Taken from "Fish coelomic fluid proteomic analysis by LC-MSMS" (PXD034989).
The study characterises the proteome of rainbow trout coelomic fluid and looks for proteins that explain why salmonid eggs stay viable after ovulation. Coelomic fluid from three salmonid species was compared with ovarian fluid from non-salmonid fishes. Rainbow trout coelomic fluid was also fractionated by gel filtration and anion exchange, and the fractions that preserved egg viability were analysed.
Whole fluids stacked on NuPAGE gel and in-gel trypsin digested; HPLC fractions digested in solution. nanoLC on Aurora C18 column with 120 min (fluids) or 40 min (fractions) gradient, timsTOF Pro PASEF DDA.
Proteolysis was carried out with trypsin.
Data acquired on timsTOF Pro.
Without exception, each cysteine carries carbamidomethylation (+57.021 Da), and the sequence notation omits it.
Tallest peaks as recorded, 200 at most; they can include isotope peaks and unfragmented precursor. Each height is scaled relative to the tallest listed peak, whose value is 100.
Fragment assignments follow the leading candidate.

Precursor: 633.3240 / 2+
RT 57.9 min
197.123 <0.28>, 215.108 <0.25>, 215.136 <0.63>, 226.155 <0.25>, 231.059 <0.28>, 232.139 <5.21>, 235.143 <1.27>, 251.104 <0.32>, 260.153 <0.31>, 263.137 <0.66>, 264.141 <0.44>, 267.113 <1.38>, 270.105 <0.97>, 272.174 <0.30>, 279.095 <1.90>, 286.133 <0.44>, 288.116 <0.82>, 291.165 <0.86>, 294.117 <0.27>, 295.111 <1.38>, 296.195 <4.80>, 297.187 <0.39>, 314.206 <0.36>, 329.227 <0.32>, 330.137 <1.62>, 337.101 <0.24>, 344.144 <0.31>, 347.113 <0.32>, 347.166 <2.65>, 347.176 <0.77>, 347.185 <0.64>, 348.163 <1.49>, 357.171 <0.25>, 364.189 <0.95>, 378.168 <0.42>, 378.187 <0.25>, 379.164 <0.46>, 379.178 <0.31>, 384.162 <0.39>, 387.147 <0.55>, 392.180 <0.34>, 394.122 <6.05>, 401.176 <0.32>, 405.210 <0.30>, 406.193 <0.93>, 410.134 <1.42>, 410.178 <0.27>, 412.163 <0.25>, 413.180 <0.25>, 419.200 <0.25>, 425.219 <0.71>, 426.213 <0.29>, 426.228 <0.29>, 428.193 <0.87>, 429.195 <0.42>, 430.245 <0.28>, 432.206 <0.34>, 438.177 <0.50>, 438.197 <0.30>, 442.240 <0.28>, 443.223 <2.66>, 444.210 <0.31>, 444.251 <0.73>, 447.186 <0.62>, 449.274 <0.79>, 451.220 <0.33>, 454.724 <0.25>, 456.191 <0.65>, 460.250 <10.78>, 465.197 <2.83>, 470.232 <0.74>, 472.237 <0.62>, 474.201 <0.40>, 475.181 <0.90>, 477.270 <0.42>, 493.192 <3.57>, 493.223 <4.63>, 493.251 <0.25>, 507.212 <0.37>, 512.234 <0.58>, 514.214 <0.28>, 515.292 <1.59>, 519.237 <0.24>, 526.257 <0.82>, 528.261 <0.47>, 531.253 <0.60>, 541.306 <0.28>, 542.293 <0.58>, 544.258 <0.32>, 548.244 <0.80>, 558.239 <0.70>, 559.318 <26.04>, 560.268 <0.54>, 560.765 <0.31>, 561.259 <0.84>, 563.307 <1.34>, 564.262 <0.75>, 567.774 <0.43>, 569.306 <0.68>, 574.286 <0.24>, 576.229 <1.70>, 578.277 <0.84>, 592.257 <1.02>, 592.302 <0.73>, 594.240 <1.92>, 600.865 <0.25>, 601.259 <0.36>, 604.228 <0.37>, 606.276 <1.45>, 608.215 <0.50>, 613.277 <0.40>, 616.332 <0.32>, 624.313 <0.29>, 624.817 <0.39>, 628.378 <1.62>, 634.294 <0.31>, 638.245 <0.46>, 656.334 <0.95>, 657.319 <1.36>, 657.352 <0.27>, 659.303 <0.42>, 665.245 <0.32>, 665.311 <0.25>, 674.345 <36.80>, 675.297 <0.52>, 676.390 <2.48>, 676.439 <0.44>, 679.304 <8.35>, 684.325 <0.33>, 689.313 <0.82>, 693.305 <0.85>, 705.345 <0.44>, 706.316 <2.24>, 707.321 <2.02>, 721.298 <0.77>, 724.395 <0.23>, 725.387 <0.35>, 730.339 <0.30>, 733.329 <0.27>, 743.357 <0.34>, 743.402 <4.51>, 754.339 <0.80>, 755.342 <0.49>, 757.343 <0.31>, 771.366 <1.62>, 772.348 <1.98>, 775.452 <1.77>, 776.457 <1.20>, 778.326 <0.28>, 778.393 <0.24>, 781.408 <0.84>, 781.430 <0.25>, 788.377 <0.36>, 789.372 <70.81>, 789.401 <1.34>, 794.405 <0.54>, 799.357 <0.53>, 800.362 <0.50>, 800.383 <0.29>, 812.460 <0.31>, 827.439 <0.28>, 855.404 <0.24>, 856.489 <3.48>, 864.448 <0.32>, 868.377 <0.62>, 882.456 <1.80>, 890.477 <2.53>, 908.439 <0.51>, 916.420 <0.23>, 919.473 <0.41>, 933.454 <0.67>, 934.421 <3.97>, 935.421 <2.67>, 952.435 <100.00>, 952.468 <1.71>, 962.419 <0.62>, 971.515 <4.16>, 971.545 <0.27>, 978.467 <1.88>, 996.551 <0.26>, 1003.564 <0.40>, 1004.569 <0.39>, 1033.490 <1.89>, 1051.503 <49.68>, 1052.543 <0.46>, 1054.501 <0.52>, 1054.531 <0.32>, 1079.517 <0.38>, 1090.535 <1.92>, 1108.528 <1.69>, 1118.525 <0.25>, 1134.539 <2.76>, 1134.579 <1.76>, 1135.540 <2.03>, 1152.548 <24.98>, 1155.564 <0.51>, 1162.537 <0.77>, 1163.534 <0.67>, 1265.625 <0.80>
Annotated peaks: 952.435 [y8], 789.372 [y7], 1051.503 [y9], 674.345 [y6], 559.318 [y5], 1152.548 [y10], 460.250 [y4], 394.122 [int. YDD], 232.139 [y2], 296.195 [b3-18], 934.421 [y8-18], 493.192 [int. VYDD], 1134.539 [y10-18], 935.421 [y8-18 iso1], 443.223 [y4-17], 347.166 [y3], 1135.540 [y10-18 iso1], 772.348 [y7-17], 279.095 [int. YD], 1033.490 [y9-18], 330.137 [y3-17], 771.366 [y7-18], 657.319 [y6-17], 235.143 [int. VY-28], 656.334 [y6-18], 526.257 [y9^2], 689.313 [b6-18], 449.274 [a4], 592.302 [b5], 263.137 [int. VY], 215.136 [b2], 542.293 [y5-17], 567.774 [y10-18^2], 477.270 [b4], 378.168 [int. VYD], 919.473 [b8], 624.817 [precursor-18^2 iso1], 314.206 [b3], 788.377 [b7-18], 251.104 [int. YD-28], 624.313 [precursor-18^2], 231.059 [int. DD], 541.306 [y5-18], 442.240 [y4-18], 574.286 [b5-18]
Proposed sequence: ITVYDDVLDGR - confident
Modifications: none; Precursor error: +2.8 ppm; Explained intensity: 75%; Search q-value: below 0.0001; Measured neutral mass: 1264.633 Da; Order not fixed by the main ion series: G10-R11
Looks chimeric with: MYDIDLAATPR (2+), giving 295.111 [b2], 410.134 [b3], 515.292 [y5], 628.378 [y6], 638.245 [b5], 743.402 [y7], 856.489 [y8], 971.515 [y9], 1134.579 [y10]